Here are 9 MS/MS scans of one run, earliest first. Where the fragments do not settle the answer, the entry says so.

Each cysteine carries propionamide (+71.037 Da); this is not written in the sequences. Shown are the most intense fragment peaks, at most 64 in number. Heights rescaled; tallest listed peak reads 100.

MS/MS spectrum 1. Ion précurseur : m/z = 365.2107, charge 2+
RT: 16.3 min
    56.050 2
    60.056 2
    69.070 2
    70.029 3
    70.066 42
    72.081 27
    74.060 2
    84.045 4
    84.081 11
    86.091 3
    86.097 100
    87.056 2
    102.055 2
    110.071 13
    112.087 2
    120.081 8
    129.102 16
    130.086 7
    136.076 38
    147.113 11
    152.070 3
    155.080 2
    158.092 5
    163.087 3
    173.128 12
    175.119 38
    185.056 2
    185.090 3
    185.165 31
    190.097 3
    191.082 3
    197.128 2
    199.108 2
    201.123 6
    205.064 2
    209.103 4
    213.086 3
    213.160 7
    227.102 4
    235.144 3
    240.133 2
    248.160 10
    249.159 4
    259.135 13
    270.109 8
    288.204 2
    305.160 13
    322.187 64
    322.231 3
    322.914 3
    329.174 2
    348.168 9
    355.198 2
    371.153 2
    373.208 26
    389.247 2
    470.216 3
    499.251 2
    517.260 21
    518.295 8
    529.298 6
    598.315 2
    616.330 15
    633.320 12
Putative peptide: ISGVPEK [medium]
Marked peaks: 70.066 [Imm-P]; 72.081 [Imm-V]; 84.045 [Imm-E-H2O]; 84.081 [Imm-K-NH3]; 86.097 [Imm-L/I]; 102.055 [Imm-E]; 129.102 [y1-H2O]; 130.086 [y1-NH3]; 147.113 [y1]; 173.128 [a2]; 201.123 [b2]; 240.133 [b3-H2O]; 355.198 [y3-H2O]; 373.208 [y3]; 529.298 [y5]; 598.315 [y6-H2O]; 616.330 [y6]

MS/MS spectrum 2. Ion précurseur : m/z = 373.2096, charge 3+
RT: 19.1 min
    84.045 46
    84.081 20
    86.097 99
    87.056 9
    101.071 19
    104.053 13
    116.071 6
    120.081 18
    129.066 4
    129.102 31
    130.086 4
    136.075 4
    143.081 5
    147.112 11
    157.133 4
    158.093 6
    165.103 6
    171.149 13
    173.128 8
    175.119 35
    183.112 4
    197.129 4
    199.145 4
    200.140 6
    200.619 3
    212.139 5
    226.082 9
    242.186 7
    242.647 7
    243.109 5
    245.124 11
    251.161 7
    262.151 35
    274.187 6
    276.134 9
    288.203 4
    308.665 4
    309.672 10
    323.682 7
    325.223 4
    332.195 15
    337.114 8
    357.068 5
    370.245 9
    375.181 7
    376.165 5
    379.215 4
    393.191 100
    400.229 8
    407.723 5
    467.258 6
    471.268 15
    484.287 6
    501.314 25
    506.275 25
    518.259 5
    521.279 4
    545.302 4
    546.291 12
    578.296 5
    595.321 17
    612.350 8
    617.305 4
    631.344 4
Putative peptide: KIQNQLMSR [high]
Marked peaks: 84.045 [Imm-Q-NH3]; 84.081 [Imm-K-NH3]; 86.097 [Imm-L/I]; 87.056 [Imm-N]; 101.071 [Imm-Q]; 104.053 [Imm-M]; 158.093 [y1-NH3]; 175.119 [y1]; 242.186 [b2]; 242.647 [b4^2]; 243.109 [internal QN]; 245.124 [y2-NH3]; 262.151 [y2]; 308.665 [y5-H2O^2]; 370.245 [b3]; 375.181 [y3-H2O]; 376.165 [y3-NH3]; 393.191 [y3]; 467.258 [b4-NH3]; 484.287 [b4]; 506.275 [y4]; 595.321 [b5-NH3]; 612.350 [b5]; 617.305 [y5-NH3]

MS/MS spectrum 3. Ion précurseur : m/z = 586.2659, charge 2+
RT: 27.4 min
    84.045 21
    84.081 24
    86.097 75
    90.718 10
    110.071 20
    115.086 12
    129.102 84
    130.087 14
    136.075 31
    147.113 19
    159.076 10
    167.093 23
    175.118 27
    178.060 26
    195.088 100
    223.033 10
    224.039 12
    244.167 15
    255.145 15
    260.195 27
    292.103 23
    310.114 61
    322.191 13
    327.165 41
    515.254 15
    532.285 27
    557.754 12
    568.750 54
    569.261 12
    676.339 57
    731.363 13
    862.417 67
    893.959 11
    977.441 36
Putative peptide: GHDWGSPPYR [high]
Marked peaks: 110.071 [Imm-H]; 136.075 [Imm-Y]; 167.093 [a2]; 175.118 [y1]; 195.088 [b2]; 292.103 [b3-H2O]; 310.114 [b3]; 515.254 [y4-NH3]; 532.285 [y4]; 557.754 [y9^2]; 676.339 [y6]; 862.417 [y7]; 977.441 [y8]

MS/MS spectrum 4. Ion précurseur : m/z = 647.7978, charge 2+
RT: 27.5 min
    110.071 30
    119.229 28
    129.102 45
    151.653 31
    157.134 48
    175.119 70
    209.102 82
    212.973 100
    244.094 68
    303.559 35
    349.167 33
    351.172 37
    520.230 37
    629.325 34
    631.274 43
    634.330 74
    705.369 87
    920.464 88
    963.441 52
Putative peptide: GEGMSQAATICR [high]
Marked peaks: 175.119 [y1]; 244.094 [b3]; 349.167 [y2]; 634.330 [y5]; 705.369 [y6]; 920.464 [y8]

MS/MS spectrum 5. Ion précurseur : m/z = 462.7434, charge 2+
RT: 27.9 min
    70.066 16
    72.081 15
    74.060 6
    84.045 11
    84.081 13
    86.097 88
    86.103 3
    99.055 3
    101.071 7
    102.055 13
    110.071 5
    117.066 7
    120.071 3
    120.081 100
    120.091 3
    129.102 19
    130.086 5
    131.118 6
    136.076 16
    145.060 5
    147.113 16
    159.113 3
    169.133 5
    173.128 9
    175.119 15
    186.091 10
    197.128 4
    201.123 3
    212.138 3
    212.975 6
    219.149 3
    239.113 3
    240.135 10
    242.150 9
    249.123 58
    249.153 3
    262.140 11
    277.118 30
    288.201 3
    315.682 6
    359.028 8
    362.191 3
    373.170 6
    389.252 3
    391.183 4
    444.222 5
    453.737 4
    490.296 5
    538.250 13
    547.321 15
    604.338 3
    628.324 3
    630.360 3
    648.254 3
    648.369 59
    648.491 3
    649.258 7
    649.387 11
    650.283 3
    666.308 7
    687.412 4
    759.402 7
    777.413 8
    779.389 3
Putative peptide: FETGTTLR [high]
Marked peaks: 74.060 [Imm-T]; 84.045 [Imm-E-H2O]; 86.097 [Imm-L/I]; 102.055 [Imm-E]; 120.081 [Imm-F]; 175.119 [y1]; 249.123 [a2]; 277.118 [b2]; 288.201 [y2]; 315.682 [y6-H2O^2]; 389.252 [y3]; 453.737 [prec-H2O^2]; 490.296 [y4]; 547.321 [y5]; 630.360 [y6-H2O]; 648.369 [y6]; 759.402 [y7-H2O]; 777.413 [y7]

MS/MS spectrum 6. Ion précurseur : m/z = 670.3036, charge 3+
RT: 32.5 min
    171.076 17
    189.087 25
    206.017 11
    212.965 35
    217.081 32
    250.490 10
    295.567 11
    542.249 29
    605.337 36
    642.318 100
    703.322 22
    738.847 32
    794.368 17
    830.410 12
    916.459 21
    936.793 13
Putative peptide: SESTQASESWSSHPVYAR [fairly high]
Marked peaks: 189.087 [a2]; 217.081 [b2]; 605.337 [y5]; 703.322 [y12^2]; 738.847 [y13^2]; 794.368 [y14-NH3^2]; 916.459 [y8]

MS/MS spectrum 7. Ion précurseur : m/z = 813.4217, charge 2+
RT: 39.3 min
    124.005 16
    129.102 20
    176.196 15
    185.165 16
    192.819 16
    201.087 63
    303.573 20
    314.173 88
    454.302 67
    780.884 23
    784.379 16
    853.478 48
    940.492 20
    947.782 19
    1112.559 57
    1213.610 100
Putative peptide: AELVTGDSPSQSPPIK [fairly high]
Marked peaks: 129.102 [y1-H2O]; 201.087 [b2]; 314.173 [b3]; 454.302 [y4]; 853.478 [y8]; 1112.559 [y11]; 1213.610 [y12]

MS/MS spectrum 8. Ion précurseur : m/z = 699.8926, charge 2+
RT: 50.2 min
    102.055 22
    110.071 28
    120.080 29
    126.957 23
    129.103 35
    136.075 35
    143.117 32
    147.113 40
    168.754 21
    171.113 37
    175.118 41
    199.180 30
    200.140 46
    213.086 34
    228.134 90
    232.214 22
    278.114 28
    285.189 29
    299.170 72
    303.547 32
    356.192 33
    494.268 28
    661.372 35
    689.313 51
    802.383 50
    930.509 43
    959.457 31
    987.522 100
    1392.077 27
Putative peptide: VAGAIGPCVSLNVK [fairly high]
Marked peaks: 129.103 [y1-H2O]; 143.117 [a2]; 147.113 [y1]; 171.113 [b2]; 200.140 [a3]; 228.134 [b3]; 299.170 [b4]; 494.268 [y9^2]; 930.509 [y8]; 987.522 [y9]

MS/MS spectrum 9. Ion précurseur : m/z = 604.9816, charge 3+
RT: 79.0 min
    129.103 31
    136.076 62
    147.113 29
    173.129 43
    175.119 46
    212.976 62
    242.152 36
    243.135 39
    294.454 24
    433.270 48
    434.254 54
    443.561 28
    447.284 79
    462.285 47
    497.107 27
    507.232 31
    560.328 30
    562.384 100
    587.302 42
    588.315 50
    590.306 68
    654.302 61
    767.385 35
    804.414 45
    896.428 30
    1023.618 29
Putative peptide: YLLQNTALEIFM[Oxidation]ANR [fairly high]
Marked peaks: 136.076 [Imm-Y]; 175.119 [y1]; 507.232 [y4]; 590.306 [y5-CH4SO]; 654.302 [y5]; 767.385 [y6]; 896.428 [y7]

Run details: Source species: Bos taurus. Sample details: strain: German Holstein; material: kidney cortex and medulla; medium: total mixed ration, 15% crude protein. Protease: trypsin. For these measurements the instrument was Q Exactive HF.